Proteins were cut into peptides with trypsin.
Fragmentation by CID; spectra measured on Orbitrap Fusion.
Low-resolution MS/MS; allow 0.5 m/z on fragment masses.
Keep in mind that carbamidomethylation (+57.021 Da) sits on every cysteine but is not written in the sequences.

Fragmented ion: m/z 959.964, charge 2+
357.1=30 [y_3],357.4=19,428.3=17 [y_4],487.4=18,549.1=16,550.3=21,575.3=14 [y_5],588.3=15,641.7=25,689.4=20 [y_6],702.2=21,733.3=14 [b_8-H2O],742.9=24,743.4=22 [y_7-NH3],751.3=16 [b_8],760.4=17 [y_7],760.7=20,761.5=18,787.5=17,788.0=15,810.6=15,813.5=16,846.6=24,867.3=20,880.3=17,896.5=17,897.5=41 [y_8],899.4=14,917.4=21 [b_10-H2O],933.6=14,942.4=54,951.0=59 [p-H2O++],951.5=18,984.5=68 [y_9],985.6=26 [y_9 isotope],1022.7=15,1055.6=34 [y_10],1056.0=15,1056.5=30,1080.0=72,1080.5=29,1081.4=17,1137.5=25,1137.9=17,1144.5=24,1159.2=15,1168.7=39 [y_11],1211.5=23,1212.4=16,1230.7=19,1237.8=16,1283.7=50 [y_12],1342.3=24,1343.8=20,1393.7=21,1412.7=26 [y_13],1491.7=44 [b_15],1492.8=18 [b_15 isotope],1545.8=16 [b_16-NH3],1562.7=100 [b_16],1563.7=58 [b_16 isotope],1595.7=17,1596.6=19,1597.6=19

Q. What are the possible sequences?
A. GGSSAFEDIASHANFAPLK
Chance of being right: 99%

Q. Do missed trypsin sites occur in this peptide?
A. Missed cleavages: none.

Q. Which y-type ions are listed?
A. y3, y4, y5, y6, y7, y8, y9, y10, y11, y12 and y13.